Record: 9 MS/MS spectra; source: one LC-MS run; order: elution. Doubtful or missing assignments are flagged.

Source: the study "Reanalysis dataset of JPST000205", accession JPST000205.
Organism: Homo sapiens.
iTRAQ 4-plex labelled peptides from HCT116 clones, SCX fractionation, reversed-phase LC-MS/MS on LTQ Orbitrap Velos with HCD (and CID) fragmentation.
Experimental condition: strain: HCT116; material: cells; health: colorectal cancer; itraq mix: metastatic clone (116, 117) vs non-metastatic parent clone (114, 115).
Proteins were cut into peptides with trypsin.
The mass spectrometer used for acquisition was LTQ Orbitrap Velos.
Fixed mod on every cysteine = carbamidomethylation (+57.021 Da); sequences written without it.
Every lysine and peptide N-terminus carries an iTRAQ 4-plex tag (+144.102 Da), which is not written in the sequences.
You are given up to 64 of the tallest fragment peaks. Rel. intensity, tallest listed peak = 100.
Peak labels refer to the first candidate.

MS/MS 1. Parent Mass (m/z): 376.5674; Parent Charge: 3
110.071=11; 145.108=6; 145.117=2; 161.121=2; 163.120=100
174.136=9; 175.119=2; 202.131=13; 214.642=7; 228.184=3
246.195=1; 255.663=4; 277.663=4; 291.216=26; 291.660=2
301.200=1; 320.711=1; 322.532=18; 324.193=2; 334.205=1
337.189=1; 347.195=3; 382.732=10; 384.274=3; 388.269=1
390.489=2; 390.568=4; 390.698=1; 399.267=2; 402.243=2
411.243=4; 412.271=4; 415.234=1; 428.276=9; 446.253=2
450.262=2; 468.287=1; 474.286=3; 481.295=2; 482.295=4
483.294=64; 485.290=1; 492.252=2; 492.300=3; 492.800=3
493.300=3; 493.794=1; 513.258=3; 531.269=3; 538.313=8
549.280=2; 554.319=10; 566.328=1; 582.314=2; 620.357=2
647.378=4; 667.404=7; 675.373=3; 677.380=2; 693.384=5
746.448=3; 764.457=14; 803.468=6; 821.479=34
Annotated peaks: none
Peptide call: unknown

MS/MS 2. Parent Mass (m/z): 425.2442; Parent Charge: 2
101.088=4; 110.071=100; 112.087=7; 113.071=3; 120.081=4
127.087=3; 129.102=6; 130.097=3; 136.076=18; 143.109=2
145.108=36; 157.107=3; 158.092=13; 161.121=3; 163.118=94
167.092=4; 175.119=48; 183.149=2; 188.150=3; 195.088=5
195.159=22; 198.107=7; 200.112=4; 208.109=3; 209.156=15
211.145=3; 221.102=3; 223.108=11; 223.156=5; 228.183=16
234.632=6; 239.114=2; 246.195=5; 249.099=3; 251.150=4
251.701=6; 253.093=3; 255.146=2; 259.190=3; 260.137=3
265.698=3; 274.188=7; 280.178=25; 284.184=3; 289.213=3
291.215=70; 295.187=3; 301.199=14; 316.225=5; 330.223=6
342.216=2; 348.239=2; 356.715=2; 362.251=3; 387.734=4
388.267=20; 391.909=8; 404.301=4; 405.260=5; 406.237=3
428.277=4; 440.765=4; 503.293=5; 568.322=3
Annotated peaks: none
Peptide call: unknown

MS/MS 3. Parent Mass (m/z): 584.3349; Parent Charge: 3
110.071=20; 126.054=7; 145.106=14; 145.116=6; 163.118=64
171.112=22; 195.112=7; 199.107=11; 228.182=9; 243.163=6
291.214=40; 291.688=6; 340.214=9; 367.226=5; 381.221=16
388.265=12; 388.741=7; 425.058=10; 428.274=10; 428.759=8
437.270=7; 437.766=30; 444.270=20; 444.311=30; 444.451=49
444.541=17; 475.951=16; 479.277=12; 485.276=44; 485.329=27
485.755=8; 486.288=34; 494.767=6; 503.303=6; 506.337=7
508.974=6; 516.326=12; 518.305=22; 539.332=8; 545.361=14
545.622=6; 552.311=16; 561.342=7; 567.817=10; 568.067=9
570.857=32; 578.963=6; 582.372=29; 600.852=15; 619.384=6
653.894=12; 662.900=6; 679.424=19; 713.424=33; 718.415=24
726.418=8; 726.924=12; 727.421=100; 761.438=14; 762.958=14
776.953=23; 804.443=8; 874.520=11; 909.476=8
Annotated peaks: none
Peptide call: unknown

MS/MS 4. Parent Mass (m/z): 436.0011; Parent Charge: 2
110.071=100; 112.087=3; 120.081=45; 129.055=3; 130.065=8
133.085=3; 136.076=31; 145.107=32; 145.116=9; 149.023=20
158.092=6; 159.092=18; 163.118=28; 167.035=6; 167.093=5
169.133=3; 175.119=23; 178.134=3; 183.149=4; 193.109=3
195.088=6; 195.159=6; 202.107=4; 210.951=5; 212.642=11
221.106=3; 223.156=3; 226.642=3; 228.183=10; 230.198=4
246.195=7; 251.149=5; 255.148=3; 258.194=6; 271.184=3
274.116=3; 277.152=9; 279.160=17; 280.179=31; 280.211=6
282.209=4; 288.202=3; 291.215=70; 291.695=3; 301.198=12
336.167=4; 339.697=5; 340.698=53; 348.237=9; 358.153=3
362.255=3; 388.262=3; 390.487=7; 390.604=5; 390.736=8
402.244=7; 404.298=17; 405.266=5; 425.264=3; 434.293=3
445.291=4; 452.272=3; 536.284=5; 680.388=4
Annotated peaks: none
Peptide call: no confident match

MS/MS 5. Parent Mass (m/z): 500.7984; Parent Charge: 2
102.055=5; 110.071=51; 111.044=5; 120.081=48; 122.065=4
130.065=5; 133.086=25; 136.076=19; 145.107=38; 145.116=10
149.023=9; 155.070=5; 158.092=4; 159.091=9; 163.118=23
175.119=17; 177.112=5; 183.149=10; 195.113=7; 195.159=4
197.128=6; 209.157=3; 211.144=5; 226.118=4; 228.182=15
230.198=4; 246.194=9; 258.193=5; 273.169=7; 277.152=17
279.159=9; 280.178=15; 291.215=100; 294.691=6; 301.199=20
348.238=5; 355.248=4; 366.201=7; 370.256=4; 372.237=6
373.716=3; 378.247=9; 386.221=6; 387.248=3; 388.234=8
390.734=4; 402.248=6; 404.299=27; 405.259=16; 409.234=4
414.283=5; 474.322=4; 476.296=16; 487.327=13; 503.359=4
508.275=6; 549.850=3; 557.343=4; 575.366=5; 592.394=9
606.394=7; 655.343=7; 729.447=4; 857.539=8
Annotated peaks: none
Peptide call: unassigned

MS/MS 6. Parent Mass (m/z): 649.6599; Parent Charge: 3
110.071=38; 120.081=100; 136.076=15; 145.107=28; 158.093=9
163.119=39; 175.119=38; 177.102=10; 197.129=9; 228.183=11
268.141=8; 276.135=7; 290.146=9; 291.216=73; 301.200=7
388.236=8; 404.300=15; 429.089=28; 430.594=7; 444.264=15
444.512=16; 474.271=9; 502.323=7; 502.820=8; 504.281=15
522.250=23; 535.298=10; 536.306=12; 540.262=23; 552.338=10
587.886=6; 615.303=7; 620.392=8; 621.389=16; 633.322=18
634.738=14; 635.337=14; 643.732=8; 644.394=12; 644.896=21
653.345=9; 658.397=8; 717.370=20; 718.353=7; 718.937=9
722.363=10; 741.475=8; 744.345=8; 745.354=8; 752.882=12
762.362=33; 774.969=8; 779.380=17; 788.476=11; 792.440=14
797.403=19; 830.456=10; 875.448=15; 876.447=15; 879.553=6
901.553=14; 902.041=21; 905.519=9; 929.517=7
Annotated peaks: 175.119: y1 +R | 290.146: y2 +D | 504.281: y4 +TI | 633.322: y5 +E | 762.362: y6 +E | 875.448: y7 +I | 540.262: b3 +YMT | 653.345: b4 +I | 797.403: b6 +SG | 158.093: y1-17 | 615.303: y5-18 | 744.345: y6-18 | 522.250: b3-18 | 635.337: b4-18 | 722.363: b5-18 | 779.380: b6-18 | 120.081: immonium F | 136.076: immonium Y | 876.447: y7 M+1
Peptide call: YMTISGFQIEETIDR, 99%
Monoisotopic mass: 1945.9577 Da; Mass error: +0.1 ppm; Matched intensity: 38%

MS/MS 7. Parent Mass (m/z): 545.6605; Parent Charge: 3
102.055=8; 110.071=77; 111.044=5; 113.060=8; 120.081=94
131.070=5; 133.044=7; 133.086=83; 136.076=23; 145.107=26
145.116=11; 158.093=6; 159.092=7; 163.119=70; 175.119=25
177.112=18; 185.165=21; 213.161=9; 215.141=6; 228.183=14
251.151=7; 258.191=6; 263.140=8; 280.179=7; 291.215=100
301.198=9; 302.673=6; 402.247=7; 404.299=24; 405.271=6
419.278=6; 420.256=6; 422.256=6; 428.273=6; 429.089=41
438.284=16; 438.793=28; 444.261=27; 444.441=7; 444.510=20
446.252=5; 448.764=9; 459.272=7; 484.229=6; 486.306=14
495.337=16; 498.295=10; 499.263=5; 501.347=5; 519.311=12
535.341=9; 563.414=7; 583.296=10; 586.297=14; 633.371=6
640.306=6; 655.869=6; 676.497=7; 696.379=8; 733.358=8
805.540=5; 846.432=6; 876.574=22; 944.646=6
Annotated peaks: none
Peptide call: no confident match

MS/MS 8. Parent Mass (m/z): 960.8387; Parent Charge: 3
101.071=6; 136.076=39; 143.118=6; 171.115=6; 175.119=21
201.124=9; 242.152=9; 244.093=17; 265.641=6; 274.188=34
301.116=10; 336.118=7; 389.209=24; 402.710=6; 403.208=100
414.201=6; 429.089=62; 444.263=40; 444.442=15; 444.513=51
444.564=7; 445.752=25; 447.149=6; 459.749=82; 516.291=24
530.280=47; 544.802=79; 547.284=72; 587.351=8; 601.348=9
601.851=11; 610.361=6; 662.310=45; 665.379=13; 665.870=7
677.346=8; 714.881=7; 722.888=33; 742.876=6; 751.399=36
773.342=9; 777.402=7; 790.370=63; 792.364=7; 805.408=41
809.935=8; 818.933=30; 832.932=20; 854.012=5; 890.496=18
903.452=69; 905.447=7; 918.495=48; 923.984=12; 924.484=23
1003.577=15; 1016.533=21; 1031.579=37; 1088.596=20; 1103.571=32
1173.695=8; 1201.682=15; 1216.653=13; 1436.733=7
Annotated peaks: 175.119: y1 +R | 274.188: y2 +V | 547.284: y5 +SGE | 662.310: y6 +D | 790.370: y7 +Q | 903.452: y8 +L | 1016.533: y9 +L | 1103.571: y10 +S | 1216.653: y11 +L | 1436.733: y13 +GY | 530.280: b3 +RND | 265.641: b3(2+) | 677.346: b4 +F | 805.408: b5 +Q | 403.208: b5(2+) | 918.495: b6 +L | 459.749: b6(2+) | 1031.579: b7 +I | 516.291: b7(2+) | 1088.596: b8 +G | 544.802: b8(2+) | 1201.682: b9 +I | 601.348: b9(2+) | 665.379: b10(2+) +Q | 722.888: b11(2+) +D | 751.399: b12(2+) +G | 832.932: b13(2+) +Y | 773.342: y7-17 | 923.984: b15-18(2+) | 890.496: a6 | 1003.577: a7 | 143.118: IG-28 internal | 171.115: IG internal | 201.124: LS internal | 242.152: QL internal | 244.093: QD internal | 301.116: QDG internal | 336.118: DGY internal | 414.201: GIQD internal | 101.071: immonium Q | 136.076: immonium Y | 601.851: b9(2+) M+1 | 924.484: b15-18(2+) M+1
Peptide call: RNDFQLIGIQDGYLSLLQDSGEVR, 99%
Monoisotopic mass: 2879.4899 Da; Mass error: +1.5 ppm; Matched intensity: 78%

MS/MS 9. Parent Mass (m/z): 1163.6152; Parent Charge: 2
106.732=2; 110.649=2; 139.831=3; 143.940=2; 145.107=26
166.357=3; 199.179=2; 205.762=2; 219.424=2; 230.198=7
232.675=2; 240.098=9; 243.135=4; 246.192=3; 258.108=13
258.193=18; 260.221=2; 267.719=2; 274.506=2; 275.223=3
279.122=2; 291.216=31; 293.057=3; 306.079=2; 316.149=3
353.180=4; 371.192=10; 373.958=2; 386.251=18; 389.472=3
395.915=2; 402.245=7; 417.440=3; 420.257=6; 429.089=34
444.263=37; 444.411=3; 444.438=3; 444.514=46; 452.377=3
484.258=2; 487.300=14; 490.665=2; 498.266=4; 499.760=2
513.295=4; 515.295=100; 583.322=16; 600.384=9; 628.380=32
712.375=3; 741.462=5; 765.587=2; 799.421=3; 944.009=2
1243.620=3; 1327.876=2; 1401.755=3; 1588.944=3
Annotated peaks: 291.216: y1 +K | 420.257: y2 +E | 583.322: y3 +Y | 258.193: b1 +I | 386.251: b2 +Q | 515.295: b3 +E | 628.380: b4 +I | 741.462: b5 +I | 402.245: y2-18 | 498.266: b3-17 | 230.198: a1 | 487.300: a3 | 600.384: a4 | 240.098: QE-18 internal | 243.135: EI internal | 258.108: QE internal | 316.149: DVT internal | 353.180: QEI-18 internal | 371.192: QEI internal
Peptide call: IQEIIEQLDVTTSEYEK, 99%
Monoisotopic mass: 2325.2195 Da; Mass error: -1.6 ppm; Matched intensity: 57%